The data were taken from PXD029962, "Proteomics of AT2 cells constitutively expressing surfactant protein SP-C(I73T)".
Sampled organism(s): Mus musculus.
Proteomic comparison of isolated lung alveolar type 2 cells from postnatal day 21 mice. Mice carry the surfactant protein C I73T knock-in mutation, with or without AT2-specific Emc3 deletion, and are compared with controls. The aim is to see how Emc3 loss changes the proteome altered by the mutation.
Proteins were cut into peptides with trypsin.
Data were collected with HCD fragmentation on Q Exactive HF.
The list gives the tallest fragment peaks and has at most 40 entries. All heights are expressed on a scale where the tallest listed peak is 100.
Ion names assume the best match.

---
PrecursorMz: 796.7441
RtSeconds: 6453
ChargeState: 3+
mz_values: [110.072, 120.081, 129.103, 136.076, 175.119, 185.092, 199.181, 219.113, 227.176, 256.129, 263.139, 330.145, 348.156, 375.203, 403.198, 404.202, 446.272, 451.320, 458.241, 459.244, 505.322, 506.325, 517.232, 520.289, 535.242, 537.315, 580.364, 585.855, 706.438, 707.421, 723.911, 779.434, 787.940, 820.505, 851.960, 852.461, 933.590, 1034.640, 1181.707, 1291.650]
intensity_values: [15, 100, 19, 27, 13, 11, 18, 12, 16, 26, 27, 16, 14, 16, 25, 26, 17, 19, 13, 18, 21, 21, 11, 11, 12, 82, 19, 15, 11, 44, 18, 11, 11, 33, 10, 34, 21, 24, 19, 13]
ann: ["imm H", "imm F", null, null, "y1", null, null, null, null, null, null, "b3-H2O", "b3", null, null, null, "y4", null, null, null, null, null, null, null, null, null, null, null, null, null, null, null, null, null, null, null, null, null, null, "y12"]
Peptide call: (+42.01)-ASFVTEVLAHSGSLEKEDLGTR
Certainty: about even, 60%